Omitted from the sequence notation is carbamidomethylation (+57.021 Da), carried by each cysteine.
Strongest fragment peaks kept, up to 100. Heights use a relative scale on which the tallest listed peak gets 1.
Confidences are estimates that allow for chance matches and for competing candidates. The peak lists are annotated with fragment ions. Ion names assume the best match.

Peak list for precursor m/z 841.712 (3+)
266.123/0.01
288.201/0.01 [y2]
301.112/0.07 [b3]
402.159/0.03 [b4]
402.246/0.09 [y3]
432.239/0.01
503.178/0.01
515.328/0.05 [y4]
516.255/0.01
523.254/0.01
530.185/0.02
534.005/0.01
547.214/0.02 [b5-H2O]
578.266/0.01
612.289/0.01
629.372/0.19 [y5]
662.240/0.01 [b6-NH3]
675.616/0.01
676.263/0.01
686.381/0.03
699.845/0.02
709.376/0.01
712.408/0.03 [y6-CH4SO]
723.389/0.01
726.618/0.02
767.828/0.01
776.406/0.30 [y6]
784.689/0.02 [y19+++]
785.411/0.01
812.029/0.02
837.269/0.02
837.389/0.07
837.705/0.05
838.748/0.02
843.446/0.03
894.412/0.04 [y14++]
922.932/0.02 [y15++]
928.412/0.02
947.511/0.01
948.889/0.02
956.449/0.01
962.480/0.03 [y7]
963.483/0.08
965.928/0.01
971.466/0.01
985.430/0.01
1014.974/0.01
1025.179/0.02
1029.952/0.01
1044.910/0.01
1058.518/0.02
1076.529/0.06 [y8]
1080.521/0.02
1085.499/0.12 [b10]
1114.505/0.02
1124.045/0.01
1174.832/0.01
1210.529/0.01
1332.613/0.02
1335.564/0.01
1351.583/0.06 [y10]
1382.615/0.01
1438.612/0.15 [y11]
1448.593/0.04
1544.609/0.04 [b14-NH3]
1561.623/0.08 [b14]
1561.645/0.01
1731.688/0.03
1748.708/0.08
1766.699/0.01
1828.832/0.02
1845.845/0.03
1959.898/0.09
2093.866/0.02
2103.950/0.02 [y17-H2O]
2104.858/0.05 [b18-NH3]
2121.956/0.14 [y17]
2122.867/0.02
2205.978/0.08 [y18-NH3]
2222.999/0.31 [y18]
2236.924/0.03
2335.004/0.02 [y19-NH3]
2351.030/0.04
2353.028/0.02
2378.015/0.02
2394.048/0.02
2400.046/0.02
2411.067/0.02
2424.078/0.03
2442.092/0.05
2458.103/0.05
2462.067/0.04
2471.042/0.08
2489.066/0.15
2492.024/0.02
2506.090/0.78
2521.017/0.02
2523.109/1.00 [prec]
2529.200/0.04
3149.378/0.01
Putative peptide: NGETYNGHLVSCDNWM(ox)NINLR (99%)
Mods: oxidation on M16
Explained intensity: 54%
Backbone bonds with an ion: 14 of 20
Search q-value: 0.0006
Protein: U6 snRNA-associated Sm-like protein LSm4 (Lsm4, Q9QXA5)
Residues: 21-41
Species: Mus musculus
Residues the ladder does not order: N1-G2, Y5-N6, H8-V10, C12-D13, L20-R21

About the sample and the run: Biological source: Mus musculus. Sample details: treatment: proximity-dependent biotinylation of Lima1 interactors; extract: anti-biotin antibody enrichment of biotinylated peptides. Proteolysis: trypsin. Instrument used: timsTOF Pro. The software merged each recognised isotope cluster into one peak at charge 1.